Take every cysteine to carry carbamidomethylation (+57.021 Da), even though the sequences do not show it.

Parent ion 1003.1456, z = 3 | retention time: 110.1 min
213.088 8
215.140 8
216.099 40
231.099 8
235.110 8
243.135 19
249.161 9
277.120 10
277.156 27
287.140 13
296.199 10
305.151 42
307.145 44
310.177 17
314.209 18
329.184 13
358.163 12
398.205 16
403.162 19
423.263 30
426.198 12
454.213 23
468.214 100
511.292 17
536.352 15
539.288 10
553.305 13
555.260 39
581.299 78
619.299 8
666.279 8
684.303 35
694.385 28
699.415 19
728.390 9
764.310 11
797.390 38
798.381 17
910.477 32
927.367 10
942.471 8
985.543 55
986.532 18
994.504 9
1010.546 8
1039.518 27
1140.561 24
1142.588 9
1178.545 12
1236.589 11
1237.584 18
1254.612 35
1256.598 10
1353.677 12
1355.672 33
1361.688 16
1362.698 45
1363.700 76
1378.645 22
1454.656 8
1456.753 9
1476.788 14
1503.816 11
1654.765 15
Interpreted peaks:
mz,ion
296.20,b(3)-18
307.15,y(2)
314.21,b(3)
358.16,int LED
454.21,y(3)
555.26,y(4)
619.30,y(10)-17(2+)
684.30,y(5)
728.39,b(7)
797.39,y(6)
910.48,y(7)
1039.52,y(8)
1140.56,y(9)
1236.59,y(10)-18
1237.58,y(10)-17
1254.61,y(10)
1353.68,y(11)
1378.65,b(12)
1654.77,b(14)
Putative peptide: TVLEDGLYKDEDFEVNTELLETFCK
Certainty: 99%
Other contenders: n/a
Chemical formula: C133H203N29O48S
Calculated monoisotopic mass: 3006.4056 Da
Mass error: +3.1 ppm
Bond coverage: 13 of 24
From protein: E1 ubiquitin-activating enzyme (A0A8R2AJ07)
Residues: 357-381
Species: Bombyx mori

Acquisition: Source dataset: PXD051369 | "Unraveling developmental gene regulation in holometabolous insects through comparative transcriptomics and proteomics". The sample derives from Bombyx mori. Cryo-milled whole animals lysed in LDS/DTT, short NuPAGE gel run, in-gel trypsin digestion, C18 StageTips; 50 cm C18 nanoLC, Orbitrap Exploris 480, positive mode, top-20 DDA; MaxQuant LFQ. Sample conditions: material: whole animal; time: pupa, day 3 post-pupation; stage: pupa. Proteins were proteolysed with trypsin. The mass spectrometer used was Orbitrap Exploris 480, with HCD as the fragmentation method.